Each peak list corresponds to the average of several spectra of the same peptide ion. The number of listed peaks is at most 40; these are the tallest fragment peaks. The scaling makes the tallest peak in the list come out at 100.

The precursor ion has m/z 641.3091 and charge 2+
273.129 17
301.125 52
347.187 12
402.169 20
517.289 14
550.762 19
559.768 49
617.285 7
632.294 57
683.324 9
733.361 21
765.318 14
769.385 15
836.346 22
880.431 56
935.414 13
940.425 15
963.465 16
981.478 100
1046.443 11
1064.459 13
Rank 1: YHTFTDAVEAK
Match probability: 99%
Mods: none
Theoretical neutral mass: 1280.6037 Da
Backbone bonds with an ion: 8 of 10
Peak identities: [(347.187, "y3"), (517.289, "y5"), (733.361, "y7"), (880.431, "y8"), (981.478, "y9"), (559.768, "y10(2+)"), (301.125, "b2"), (402.169, "b3"), (765.318, "b6"), (836.346, "b7"), (935.414, "b8"), (1064.459, "b9"), (963.465, "y9-H2O"), (550.762, "y10-H2O(2+)"), (1046.443, "b9-H2O"), (273.129, "a2"), (632.294, "p-H2O(2+)")]

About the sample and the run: The sample under study is from Zea mays. Fragmented using CID.